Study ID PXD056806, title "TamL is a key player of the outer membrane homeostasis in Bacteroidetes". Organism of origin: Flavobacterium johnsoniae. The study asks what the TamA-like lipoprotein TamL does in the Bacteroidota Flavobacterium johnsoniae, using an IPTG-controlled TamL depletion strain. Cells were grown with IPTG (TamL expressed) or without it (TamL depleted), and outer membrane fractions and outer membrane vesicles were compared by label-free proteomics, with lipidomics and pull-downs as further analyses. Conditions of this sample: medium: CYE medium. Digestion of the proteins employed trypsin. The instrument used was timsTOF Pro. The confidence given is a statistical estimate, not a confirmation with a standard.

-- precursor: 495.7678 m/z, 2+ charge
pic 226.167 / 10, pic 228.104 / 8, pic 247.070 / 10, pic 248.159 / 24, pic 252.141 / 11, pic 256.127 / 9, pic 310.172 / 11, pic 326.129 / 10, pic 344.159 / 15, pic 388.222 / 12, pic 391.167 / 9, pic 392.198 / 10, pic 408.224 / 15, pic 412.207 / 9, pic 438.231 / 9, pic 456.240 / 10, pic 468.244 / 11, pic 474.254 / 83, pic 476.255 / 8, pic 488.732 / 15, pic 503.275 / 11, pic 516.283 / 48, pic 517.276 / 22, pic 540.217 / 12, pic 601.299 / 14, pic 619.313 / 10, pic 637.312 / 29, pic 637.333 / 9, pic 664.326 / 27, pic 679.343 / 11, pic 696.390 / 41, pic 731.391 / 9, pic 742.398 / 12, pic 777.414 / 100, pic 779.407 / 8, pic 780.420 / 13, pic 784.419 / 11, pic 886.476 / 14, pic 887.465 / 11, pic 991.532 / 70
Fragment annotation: 310.172 -> y2 | 438.231 -> b4-H2O | 456.240 -> b4 | 468.244 -> int LEQP | 517.276 -> y4-H2O | 664.326 -> y5 | 777.414 -> y6
Matches:
1) NVLEQPYK | 0.98
Chemical formula: C45H71N11O14
Theoretical neutral mass: 989.5182 Da
Error: +2.9 ppm
Intensity explained: 24%
Bond coverage: 4 of 7